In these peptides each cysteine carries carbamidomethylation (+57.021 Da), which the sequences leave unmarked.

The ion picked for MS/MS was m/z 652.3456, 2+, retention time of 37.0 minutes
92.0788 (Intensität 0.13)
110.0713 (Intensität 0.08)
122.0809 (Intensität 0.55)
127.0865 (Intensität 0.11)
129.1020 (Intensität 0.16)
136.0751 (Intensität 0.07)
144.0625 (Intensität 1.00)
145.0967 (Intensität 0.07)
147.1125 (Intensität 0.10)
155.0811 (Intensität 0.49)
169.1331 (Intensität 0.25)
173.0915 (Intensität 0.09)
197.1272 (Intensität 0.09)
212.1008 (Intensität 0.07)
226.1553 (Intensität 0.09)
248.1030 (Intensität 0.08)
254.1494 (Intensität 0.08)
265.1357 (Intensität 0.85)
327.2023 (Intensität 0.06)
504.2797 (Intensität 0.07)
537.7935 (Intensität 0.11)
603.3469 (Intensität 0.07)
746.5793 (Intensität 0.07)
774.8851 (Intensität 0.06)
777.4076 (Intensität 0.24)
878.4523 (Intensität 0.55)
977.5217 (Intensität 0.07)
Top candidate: ATGPVTSSVANTAK, 0.99
PTMs: none
Elemental formula: C54H94N16O21
Monoisotopic mass: 1302.6779 Da
Mass error: -1.0 ppm
Cleavages seen: 8 of 13
Observed mass: 1302.677 Da
Labelled peaks:
92.0788 (Intensität 0.13) [?]
110.0713 (Intensität 0.08) [?]
122.0809 (Intensität 0.55) [?]
127.0865 (Intensität 0.11) [?]
129.1020 (Intensität 0.16) [y(1)-H2O]
136.0751 (Intensität 0.07) [?]
144.0625 (Intensität 1.00) [?]
145.0967 (Intensität 0.07) [a(2)]
147.1125 (Intensität 0.10) [y(1)]
155.0811 (Intensität 0.49) [b(2)-H2O]
169.1331 (Intensität 0.25) [?]
173.0915 (Intensität 0.09) [b(2)]
197.1272 (Intensität 0.09) [?]
212.1008 (Intensität 0.07) [b(3)-H2O]
226.1553 (Intensität 0.09) [?]
248.1030 (Intensität 0.08) [?]
254.1494 (Intensität 0.08) [internal-GPV]
265.1357 (Intensität 0.85) [?]
327.2023 (Intensität 0.06) [?]
504.2797 (Intensität 0.07) [y(5)]
537.7935 (Intensität 0.11) [y(11)²⁺]
603.3469 (Intensität 0.07) [y(6)]
746.5793 (Intensität 0.07) [?]
774.8851 (Intensität 0.06) [?]
777.4076 (Intensität 0.24) [y(8)]
878.4523 (Intensität 0.55) [y(9)]
977.5217 (Intensität 0.07) [y(10)]

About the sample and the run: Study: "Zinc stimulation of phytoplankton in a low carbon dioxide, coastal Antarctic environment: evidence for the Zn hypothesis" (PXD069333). Conditions of this sample: organism: marine phytoplankton community (marine metagenome); material: seawater particulate biomass on GFF filter; setting: coastal Antarctic surface ocean, shipboard incubation. Protease used: trypsin. The instrument used was Orbitrap Fusion.